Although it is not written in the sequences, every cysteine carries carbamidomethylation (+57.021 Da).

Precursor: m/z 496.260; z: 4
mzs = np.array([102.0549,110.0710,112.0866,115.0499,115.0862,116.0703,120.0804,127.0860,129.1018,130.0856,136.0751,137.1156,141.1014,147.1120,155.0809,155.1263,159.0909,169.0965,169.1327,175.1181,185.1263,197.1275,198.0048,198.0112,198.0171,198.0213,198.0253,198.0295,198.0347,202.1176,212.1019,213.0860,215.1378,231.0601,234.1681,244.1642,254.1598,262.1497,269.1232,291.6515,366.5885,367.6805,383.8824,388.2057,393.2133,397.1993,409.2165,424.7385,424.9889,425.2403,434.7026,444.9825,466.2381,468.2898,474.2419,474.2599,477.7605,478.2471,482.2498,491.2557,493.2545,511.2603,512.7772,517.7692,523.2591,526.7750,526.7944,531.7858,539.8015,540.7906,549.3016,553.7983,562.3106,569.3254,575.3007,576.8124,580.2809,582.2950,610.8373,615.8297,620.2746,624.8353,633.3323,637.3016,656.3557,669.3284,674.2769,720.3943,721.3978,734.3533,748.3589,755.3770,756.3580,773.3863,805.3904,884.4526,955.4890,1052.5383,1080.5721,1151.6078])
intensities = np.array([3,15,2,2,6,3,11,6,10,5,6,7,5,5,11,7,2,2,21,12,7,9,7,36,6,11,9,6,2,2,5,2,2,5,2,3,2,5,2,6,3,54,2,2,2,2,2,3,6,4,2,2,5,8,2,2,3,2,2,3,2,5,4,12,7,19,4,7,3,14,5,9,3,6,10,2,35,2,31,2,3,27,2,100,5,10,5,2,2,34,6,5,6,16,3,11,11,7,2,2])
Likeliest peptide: PRQEASSKPVPAPGGGGFSR
Confidence in the match: very high, 99%
PTMs: none
Share of listed intensity explained: 54%
Backbone bonds with an ion: 17 of 19
Source protein: Zinc finger protein 516 (ZNF516, Q92618)
Position in protein: 908-927
Protein's organism: Homo sapiens
Stretches of unproven order: P1-R2, Q3-E4
Peak identities:
  637.3016 y7
  367.6805 y8 2+
  580.2809 y6
  734.3533 y8
  624.8353 b12 2+
  169.1327 int. PV-CO
  540.7906 b10 2+
  175.1181 y1
  120.0804 immonium F
  155.0809 int. PG
  884.4526 b8
  669.3284 b6
  197.1275 int. PV
  523.2591 y5
  531.7858 b10-H2O 2+
  756.3580 b7
  291.6515 b5 2+
  127.0860 int. PG-CO
  466.2381 y4
  262.1497 y2
  212.1019 int. PGG
  141.1014 int. PA-CO
  511.2603 b4
  620.2746 y7-NH3
  805.3904 y9
  491.2557 b9 2+
  102.0549 immonium E
  582.2950 b5
  269.1232 int. PGGG
  115.0499 int. GG
  393.2133 b11 3+
  615.8297 b12-H2O 2+
  169.0965 int. PA
  254.1598 b2
  112.0866 immonium R-NH3
  409.2165 y3
  1080.5721 b10
  482.2498 b9-H2O 2+

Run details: The biological material was derived from Homo sapiens. Digestion of the proteins employed trypsin. Precursor fragmentation: HCD.